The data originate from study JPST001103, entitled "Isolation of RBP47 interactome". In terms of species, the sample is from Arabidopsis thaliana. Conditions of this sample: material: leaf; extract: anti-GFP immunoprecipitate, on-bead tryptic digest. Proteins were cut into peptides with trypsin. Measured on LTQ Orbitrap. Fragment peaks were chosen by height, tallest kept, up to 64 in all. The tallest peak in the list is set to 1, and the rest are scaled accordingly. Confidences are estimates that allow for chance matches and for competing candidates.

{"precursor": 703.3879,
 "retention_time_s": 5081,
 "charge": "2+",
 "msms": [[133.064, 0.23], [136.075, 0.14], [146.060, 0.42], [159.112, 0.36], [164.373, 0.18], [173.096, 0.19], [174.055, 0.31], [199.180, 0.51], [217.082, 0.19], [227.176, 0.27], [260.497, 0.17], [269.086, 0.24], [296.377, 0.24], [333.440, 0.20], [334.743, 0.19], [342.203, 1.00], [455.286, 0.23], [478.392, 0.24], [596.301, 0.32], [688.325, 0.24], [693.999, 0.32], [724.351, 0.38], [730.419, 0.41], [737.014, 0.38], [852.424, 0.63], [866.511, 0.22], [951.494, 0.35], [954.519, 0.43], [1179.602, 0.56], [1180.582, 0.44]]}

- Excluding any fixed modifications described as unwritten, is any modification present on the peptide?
  No modifications to list.

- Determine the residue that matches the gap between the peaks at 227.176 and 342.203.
  The separation is 115.027, consistent with aspartate (D) at residue mass 115.027.

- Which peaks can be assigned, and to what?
  m/z 596.301: y5
m/z 852.424: y7 +QQ
m/z 951.494: y8 +V
m/z 1179.602: y10 +DL
m/z 227.176: b2 +IL
m/z 342.203: b3 +D
m/z 455.286: b4 +L
m/z 199.180: a2
m/z 136.075: imm Y

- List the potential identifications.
    ILDLVQQATNYK: 99%

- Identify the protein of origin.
  Ribosomal protein L7Ae/L30e/S12e/Gadd45 family protein (At4g12600, F4JRD3), residues 22 to 33 (other genes whose proteins hold it: 4).

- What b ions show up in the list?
  b2, b3 and b4.

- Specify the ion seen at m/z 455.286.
  The signal at m/z 455.286 is annotated b4: the first 4 residues (ILDL), charge 1+.

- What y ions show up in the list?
  y5, y7, y8 and y10.